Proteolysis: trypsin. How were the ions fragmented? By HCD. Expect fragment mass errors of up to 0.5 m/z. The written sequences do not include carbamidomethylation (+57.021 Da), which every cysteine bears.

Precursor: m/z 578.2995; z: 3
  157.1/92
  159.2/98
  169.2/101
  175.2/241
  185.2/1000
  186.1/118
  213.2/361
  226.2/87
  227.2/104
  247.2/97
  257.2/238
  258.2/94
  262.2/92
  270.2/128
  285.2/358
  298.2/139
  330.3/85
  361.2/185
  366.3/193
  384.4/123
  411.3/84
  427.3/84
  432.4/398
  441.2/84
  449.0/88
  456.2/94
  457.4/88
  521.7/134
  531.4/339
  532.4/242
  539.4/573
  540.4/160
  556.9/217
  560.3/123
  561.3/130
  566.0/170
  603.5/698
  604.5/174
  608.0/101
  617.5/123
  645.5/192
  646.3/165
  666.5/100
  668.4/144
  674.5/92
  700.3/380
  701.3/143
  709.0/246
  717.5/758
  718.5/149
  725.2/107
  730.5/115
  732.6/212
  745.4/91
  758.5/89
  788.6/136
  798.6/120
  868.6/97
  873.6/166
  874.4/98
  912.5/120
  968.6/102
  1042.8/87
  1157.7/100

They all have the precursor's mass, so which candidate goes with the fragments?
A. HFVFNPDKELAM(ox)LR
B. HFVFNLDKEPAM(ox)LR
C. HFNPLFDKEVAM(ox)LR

Candidate B: HFVFNLDKEPAM(ox)LR. b and y ions that find a matching peak: 7 for A, 13 for B and 4 for C.

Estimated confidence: high, 99%
Peak labels: y1 at 175.2 | y5 at 603.5 | y6 at 732.6 | y12^2 at 725.2 | y13^2 at 798.6 | b2 at 285.2 | b3 at 384.4 | b4 at 531.4 | b5 at 645.5 | b6 at 758.5 | b7 at 873.6 | b9^2 at 566.0 | b3-H2O at 366.3 | b9-H2O^2 at 556.9 | a2 at 257.2 | a5 at 617.5 | a6 at 730.5 | y5 M+1 at 604.5 | b7 M+1 at 874.4